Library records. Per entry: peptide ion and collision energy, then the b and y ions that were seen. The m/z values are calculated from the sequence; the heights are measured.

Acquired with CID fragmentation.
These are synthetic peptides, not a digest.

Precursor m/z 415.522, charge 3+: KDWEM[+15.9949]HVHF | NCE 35
166.086=34.2 = y1
244.129=3.4 = b2
270.140=5.7 = y4++
280.129=1.0 = b4++
303.145=9.0 = y2
343.658=35.8 = y5++
353.647=1.4 = b5++
402.214=13.4 = y3
408.179=3.7 = y6++
422.176=2.2 = b6++
430.208=1.6 = b3
501.219=27.8 = y7++
539.273=20.4 = y4
540.240=100.0 = b8++
558.732=52.9 = y8++
559.251=54.7 = b4
686.308=2.1 = y5
706.286=1.0 = b5
815.350=3.3 = y6
843.345=0.6 = b6
942.414=1.9 = b7

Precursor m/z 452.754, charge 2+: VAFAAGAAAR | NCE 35
171.113=14.4 = b2
175.119=2.8 = y1
246.156=8.6 = y2
258.648=0.3 = y6++
317.193=14.5 = y3
318.181=19.2 = b3
367.701=67.8 = y8++
388.230=14.7 = y4
389.218=37.9 = b4
403.219=2.2 = y9++
445.252=100.0 = y5
460.255=23.1 = b5
516.289=62.2 = y6
517.277=27.3 = b6
587.326=35.7 = y7
588.314=23.1 = b7
659.351=9.2 = b8
730.388=3.8 = b9
734.394=61.6 = y8
805.432=4.3 = y9

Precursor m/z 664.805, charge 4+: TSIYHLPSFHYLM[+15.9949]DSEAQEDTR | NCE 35
189.087=0.2 = b2
196.100=0.1 = y3++
260.622=1.1 = y4++
276.167=12.9 = y2
302.171=0.7 = b3
324.651=8.8 = y5++
358.192=2.3 = b6++
360.170=14.6 = y6++
391.194=14.5 = y3
395.201=0.3 = b10+++
406.719=0.9 = b7++
424.691=3.1 = y7++
449.556=0.8 = b11+++
450.235=1.1 = b8++
465.234=1.3 = b4
468.207=1.8 = y8++
487.250=0.5 = b12+++
520.236=39.8 = y4
523.769=0.7 = b9++
525.720=0.5 = y9++
536.262=4.6 = b13+++
537.563=1.5 = y13+++
586.586=2.2 = y14+++
592.298=3.8 = b10++
599.238=3.8 = y10++
602.293=2.0 = b5
603.615=35.4 = b15+++
615.597=4.5 = y15+++
646.629=51.9 = b16+++
648.295=40.5 = y5
655.780=35.5 = y11++
673.830=1.5 = b11++
685.642=1.4 = y17+++
715.377=5.3 = b6
719.332=23.0 = y6
730.372=5.5 = b12++
731.329=1.7 = y18+++
737.312=1.0 = y12++
756.009=29.6 = b19+++
812.430=1.8 = b7
823.378=6.2 = y20+++
848.374=22.0 = y7
852.388=2.2 = y21+++
861.403=26.7 = b14++
879.375=0.9 = y14++
899.462=1.1 = b8
904.919=18.4 = b15++
922.891=0.7 = y15++
935.406=0.9 = y8
969.441=100.0 = b16++
971.418=9.4 = y16++
1004.959=28.5 = b17++
1046.531=0.6 = b9
1050.433=0.5 = y9
1068.988=7.7 = b18++
1096.489=0.3 = y18++
1133.510=1.4 = b19++
1183.589=1.0 = b10
1191.023=0.1 = b20++
1197.469=0.3 = y10
1310.553=0.1 = y11
1459.737=0.1 = b12

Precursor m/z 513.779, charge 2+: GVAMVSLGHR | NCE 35
157.097=5.6 = b2
175.119=8.1 = y1
228.134=25.4 = b3
285.161=1.5 = y5++
312.178=9.4 = y2
334.696=5.7 = y6++
359.175=18.3 = b4
369.199=38.8 = y3
400.216=20.7 = y7++
426.723=4.0 = b9++
435.734=98.1 = y8++
458.243=18.1 = b5
482.283=21.7 = y4
485.269=6.2 = y9++
545.275=5.2 = b6
569.315=100.0 = y5
658.359=4.5 = b7
668.384=71.9 = y6
715.381=2.0 = b8
799.424=21.5 = y7
852.440=10.3 = b9
870.461=23.3 = y8

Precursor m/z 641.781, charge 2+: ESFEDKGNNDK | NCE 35
217.082=2.2 = b2
262.140=25.2 = y2
274.127=5.6 = y5++
338.175=3.1 = y6++
364.150=3.0 = b3
376.183=5.1 = y3
395.688=6.1 = y7++
397.172=11.4 = b7++
454.193=3.0 = b8++
460.209=6.8 = y8++
490.226=9.3 = y4
493.193=7.5 = b4
511.215=19.0 = b9++
533.744=46.2 = y9++
547.247=24.8 = y5
568.728=37.2 = b10++
577.260=100.0 = y10++
608.220=18.5 = b5
675.342=25.6 = y6
736.315=5.8 = b6
790.369=21.9 = y7
793.336=44.7 = b7
907.379=6.3 = b8
919.412=14.0 = y8
1021.422=14.1 = b9
1066.480=14.2 = y9
1136.449=20.1 = b10
1153.512=8.6 = y10

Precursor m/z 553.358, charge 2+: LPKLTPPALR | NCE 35
175.119=2.9 = y1
211.144=3.6 = b2
277.176=1.0 = y5++
277.189=1.0 = b5++
288.203=0.5 = y2
339.239=13.2 = b3
359.240=1.1 = y3
374.242=0.7 = b7++
384.242=0.7 = y7++
448.290=100.0 = y8++
452.323=29.2 = b4
456.293=7.1 = y4
466.302=3.9 = b9++
496.816=54.4 = y9++
650.424=1.0 = b6
654.393=66.0 = y6
747.476=0.4 = b7
767.477=47.0 = y7
818.513=0.8 = b8
895.572=13.5 = y8
931.598=2.5 = b9
992.625=1.0 = y9

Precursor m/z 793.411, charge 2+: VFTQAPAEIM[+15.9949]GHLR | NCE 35
247.144=1.2 = b2
288.203=2.2 = y2
348.192=1.1 = b3
425.262=1.1 = y3
436.226=0.9 = y7++
471.745=0.3 = y8++
476.250=1.5 = b4
482.283=5.6 = y4
520.271=6.3 = y9++
547.287=12.5 = b5
555.790=4.8 = y10++
619.819=3.9 = y11++
629.319=5.9 = y5
644.340=2.4 = b6
649.814=0.9 = b12++
670.343=19.4 = y12++
706.356=0.8 = b13++
715.377=1.0 = b7
742.403=8.1 = y6
743.877=4.5 = y13++
844.420=1.3 = b8
871.445=3.3 = y7
942.483=2.0 = y8
957.504=3.0 = b9
1039.535=100.0 = y9
1104.539=2.0 = b10
1110.572=18.1 = y10
1161.561=0.3 = b11
1238.631=1.5 = y11
1298.620=3.0 = b12
1339.679=2.6 = y12
1411.704=3.6 = b13

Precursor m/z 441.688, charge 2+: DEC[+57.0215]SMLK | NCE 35
147.113=7.3 = y1
245.077=35.1 = b2
260.197=7.0 = y2
319.654=3.4 = y5++
384.175=3.3 = y6++
391.237=3.9 = y3
405.107=8.0 = b3
478.269=19.7 = y4
492.139=1.3 = b4
623.180=3.0 = b5
638.300=100.0 = y5
736.264=9.9 = b6
767.343=0.3 = y6

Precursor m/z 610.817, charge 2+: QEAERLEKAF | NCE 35
166.086=0.1 = y1
237.123=7.1 = y2
258.108=5.6 = b2
304.176=0.5 = y5++
329.146=3.4 = b3
364.190=3.1 = b6++
365.218=13.7 = y3
382.227=4.3 = y6++
458.188=3.6 = b4
482.267=11.1 = y8++
492.759=12.6 = b8++
494.261=4.7 = y4
528.278=100.0 = b9++
607.345=0.1 = y5
614.289=0.6 = b5
727.373=8.8 = b6
763.446=7.7 = y6
856.416=16.2 = b7
892.489=3.4 = y7
963.526=10.0 = y8
984.511=6.7 = b8
1055.548=7.8 = b9
1092.568=1.2 = y9

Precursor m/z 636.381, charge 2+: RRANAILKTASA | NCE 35
248.124=0.9 = y3
313.210=6.9 = b2
341.709=8.9 = b6++
349.172=2.1 = y4
352.221=1.9 = y7++
384.247=8.5 = b3
398.251=12.2 = b7++
444.761=2.9 = y9++
462.299=100.0 = b8++
477.267=29.7 = y5
480.280=2.2 = y10++
498.290=13.5 = b4
512.822=19.9 = b9++
548.341=90.1 = b10++
558.330=5.7 = y11++
569.327=29.3 = b5
590.351=20.5 = y6
591.857=89.6 = b11++
682.411=13.3 = b6
703.435=5.1 = y7
774.472=5.0 = y8
795.495=36.1 = b7
888.515=5.9 = y9
923.590=10.1 = b8
959.552=6.5 = y10
1024.637=0.9 = b9
1095.675=0.5 = b10
1115.653=6.1 = y11

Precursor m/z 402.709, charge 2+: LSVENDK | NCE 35
147.113=5.8 = y1
201.123=3.0 = b2
253.116=0.1 = y4++
262.140=97.1 = y2
302.650=0.2 = y5++
346.167=3.2 = y6++
376.183=3.1 = y3
429.234=1.7 = b4
505.225=0.2 = y4
543.277=67.4 = b5
604.294=0.3 = y5
658.304=5.7 = b6
691.326=100.0 = y6

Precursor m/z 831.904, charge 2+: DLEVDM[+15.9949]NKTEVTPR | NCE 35
272.172=16.3 = y2
358.161=18.3 = b3
373.219=37.6 = y3
457.229=8.5 = b4
472.288=39.0 = y4
481.218=0.8 = b8++
546.279=31.3 = y9++
572.256=14.6 = b5
596.264=1.6 = b10++
601.330=26.2 = y5
603.793=14.2 = y10++
653.327=81.2 = y11++
696.322=1.2 = b12++
702.378=60.8 = y6
717.848=40.3 = y12++
719.292=8.6 = b6
744.848=0.5 = b13++
774.390=100.0 = y13++
833.335=0.2 = b7
944.516=27.6 = y8
961.430=3.2 = b8
1062.477=9.6 = b9
1091.551=26.2 = y9
1191.520=16.8 = b10
1206.578=38.7 = y10
1290.588=19.5 = b11
1305.647=9.3 = y11
1391.636=11.0 = b12
1434.689=2.2 = y12
1488.689=1.1 = b13

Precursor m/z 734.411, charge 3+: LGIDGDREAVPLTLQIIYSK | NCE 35
234.145=1.9 = y2
284.197=0.4 = b3
312.192=1.7 = y5++
364.190=0.2 = b7++
397.208=21.1 = y3
399.224=1.9 = b4
428.712=0.8 = b8++
432.763=0.5 = y7++
456.245=0.7 = b5
464.230=8.6 = b9++
483.287=1.1 = y8++
510.292=10.5 = y4
571.272=0.8 = b6
588.355=100.0 = y10++
618.833=5.5 = b12++
623.376=6.8 = y5
669.357=13.4 = b13++
673.408=0.2 = y12++
725.899=0.6 = b14++
727.373=0.2 = b7
751.435=13.4 = y6
789.928=11.1 = b15++
846.470=27.8 = b16++
856.416=1.7 = b8
864.519=11.3 = y7
873.493=0.9 = y15++
902.004=3.6 = y16++
903.012=50.8 = b17++
927.453=11.3 = b9
959.518=7.2 = y17++
965.567=16.8 = y8
984.544=11.8 = b18++
1016.060=2.4 = y18++
1026.521=95.8 = b10
1044.570=2.0 = y19++
1078.651=3.6 = y9
1123.574=0.5 = b11
1175.703=43.6 = y10
1236.658=1.4 = b12
1274.772=0.7 = y11
1337.706=0.5 = b13
1345.809=0.1 = y12
1450.790=0.3 = b14
1474.852=0.1 = y13
1578.849=0.1 = b15
1630.953=0.1 = y14
1691.933=0.1 = b16